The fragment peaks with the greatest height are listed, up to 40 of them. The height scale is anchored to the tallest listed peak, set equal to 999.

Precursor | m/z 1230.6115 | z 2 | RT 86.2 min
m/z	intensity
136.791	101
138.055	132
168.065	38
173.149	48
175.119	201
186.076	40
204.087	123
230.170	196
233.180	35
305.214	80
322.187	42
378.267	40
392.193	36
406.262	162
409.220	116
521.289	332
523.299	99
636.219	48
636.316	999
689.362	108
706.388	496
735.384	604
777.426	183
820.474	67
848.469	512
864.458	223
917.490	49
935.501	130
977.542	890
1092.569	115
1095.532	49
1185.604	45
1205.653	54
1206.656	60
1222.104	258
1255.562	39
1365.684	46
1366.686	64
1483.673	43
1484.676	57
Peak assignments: 175.119 (y1), 322.187 (y2), 409.220 (y3), 706.388 (y6), 777.426 (y7), 864.458 (y8), 977.542 (y9), 1092.569 (y10), 1205.653 (y11), 1365.684 (y12), 406.262 (b1), 521.289 (b2), 636.316 (b3), 735.384 (b4), 848.469 (b5), 935.501 (b6), 1095.532 (b7), 1255.562 (b8), 1483.673 (b10), 392.193 (y3-NH3), 689.362 (y6-NH3), 917.490 (b6-H2O), 378.267 (a1), 820.474 (a5), 1222.104 (p-NH3(2+)), 305.214 (cleaved tag), 1206.656 (y11 isotope), 1366.686 (y12 isotope), 1484.676 (b10 isotope)
Top hit: (tmtpro)-TDDVISC(cam)C(cam)LDLSAPSISFR
P(correct): 0.99
Modifications: a TMTpro tag on the N-terminus, carbamidomethylation on C7 and carbamidomethylation on C8
Chemical formula: C98[13C]7H171N25[15N]2O36S2
Organism: Mus musculus
Residues the ladder does not order: P14-I16

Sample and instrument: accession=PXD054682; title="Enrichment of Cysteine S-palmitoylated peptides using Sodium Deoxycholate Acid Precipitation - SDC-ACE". Organisms in this study: Acyrthosiphon pisum and Mus musculus. Recorded for this sample: material: tissue membrane protein fraction (pooled TMT mix of six tissues); tmt channels: kidney, heart, brain, liver, brown adipose tissue, white adipose tissue (2 replicates each), tissue mixture; extract: SDC-ACE enriched de-palmitoylated peptides; method: TMTpro labelling, high pH RP fractionation, Orbitrap Exploris 480, HCD; fraction: high pH fraction 04. The enzyme used for digestion was trypsin. Fragmentation | HCD.